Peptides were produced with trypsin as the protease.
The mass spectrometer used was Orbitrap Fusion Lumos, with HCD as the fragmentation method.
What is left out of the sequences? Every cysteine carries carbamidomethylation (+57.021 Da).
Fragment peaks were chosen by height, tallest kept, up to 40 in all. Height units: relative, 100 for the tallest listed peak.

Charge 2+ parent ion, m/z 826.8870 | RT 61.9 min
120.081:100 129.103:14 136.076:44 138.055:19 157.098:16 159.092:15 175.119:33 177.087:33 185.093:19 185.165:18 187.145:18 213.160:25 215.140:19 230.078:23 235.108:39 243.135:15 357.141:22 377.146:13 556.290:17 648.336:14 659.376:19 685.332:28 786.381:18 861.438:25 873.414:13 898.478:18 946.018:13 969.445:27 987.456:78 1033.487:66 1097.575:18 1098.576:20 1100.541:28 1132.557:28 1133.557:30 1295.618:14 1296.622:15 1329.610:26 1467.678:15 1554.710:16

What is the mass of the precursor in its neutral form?
Subtract 1.00728 from the m/z and multiply the result by 2: 1651.759 Da.

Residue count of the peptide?
15 residues in total.

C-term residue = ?
A, that is, alanine.

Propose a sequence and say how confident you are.
LTGFHETSNINDFSA
How sure: firm, 99%

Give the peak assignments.
y2 (177.087), b2 (215.140), b5 (556.290), b6 (685.332), b7 (786.381), b8 (873.414), b9 (987.456), b10 (1100.541), b12 (1329.610), b9-H2O (969.445), a2 (187.145), internal-NDF (377.146), F immonium (120.081)